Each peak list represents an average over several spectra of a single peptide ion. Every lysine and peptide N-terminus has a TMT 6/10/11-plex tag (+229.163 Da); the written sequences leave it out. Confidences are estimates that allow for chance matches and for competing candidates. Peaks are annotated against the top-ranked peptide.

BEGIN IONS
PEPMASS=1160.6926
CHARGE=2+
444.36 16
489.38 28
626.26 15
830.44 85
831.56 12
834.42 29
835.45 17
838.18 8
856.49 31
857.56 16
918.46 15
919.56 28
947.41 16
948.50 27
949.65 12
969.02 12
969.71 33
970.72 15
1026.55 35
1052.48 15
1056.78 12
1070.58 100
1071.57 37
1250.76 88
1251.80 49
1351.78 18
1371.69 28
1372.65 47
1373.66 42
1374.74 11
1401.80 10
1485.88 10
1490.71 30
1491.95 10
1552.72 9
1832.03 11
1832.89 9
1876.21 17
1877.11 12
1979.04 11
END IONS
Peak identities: 489.38 y2 +LK; 830.44 y5 +PED; 1056.78 y7 +LI; 1250.76 y9 +PP; 1351.78 y10 +T; 856.49 b6; 969.71 b7 +I; 1070.58 b8 +T; 1490.71 b12; 1832.03 b15 +PED; 626.26 b4 or y9 2+; 831.56 y5 13C; 857.56 b6 13C; 970.72 b7 13C; 1071.57 b8 13C; 1251.80 y9 13C; 1832.89 b15 13C
Likeliest peptide: ISPVTEITPPLIPEDLK, 90%
PTMs: only the fixed ones | Calculated monoisotopic mass: 2319.3707 Da | Explained intensity: 57% | Order taken from the database: I1-E6, P13-D15, L16-K17

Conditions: The material is from Zea mays. The spectra were recorded with CID fragmentation. Expect fragment mass errors of up to 0.5 m/z.